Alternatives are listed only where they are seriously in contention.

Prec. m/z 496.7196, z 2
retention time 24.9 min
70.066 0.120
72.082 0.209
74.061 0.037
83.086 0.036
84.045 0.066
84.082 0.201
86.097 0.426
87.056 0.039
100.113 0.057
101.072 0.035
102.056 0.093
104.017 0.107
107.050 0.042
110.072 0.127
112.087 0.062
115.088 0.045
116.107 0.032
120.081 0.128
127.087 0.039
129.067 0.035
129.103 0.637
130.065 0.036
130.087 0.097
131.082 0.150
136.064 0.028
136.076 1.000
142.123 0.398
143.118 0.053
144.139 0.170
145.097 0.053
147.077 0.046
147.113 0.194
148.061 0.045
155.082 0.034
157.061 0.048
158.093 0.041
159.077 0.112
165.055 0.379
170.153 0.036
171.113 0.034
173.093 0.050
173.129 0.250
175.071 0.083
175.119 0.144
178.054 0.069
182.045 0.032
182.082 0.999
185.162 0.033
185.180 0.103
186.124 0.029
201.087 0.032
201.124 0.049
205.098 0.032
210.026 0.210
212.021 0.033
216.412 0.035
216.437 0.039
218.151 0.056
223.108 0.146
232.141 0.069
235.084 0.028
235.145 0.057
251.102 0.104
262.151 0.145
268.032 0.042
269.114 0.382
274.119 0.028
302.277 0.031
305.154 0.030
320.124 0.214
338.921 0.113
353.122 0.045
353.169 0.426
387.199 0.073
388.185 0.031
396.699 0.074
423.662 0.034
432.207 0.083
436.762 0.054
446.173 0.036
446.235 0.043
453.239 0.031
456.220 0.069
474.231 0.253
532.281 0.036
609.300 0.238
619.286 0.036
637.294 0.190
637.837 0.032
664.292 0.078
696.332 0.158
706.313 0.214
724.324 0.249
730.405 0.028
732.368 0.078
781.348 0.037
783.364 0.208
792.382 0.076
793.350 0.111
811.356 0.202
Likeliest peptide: RTESYSSY 98%
PTMs: none
Molecular formula: C42H61N11O17
Precursor error: -0.0 ppm
Backbone bonds with an ion: 5 of 7
Source protein: Histone H2B (Esi_0037_0094, D7FWI8)
Neutral mass: 991.425 Da
Cleavage: one end was not made by the enzyme
Stretches of unproven order: R1-E3
Interpreted peaks: 182.082 = y1 | 269.114 = y2 | 387.199 = b3 | 474.231 = b4 | 637.294 = b5 | 724.324 = b6 | 811.356 = b7 | 251.102 = y2-H2O | 456.220 = b4-H2O | 619.286 = b5-H2O | 706.313 = b6-H2O | 793.350 = b7-H2O | 446.235 = a4 | 609.300 = a5 | 696.332 = a6 | 783.364 = a7 | 74.061 = immonium T | 84.045 = immonium E-H2O | 102.056 = immonium E | 112.087 = immonium R-NH3 | 136.076 = immonium Y

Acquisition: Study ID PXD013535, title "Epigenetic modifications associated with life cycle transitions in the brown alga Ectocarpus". Sample source (organism): Ectocarpus siliculosus. Conditions of this sample: strain: Ec32; material: histones from isolated nuclei; extract: acid-extracted histones, SDS-PAGE gel band, protease digest. The protease used was trypsin. These are HCD spectra acquired on Q Exactive HF-X.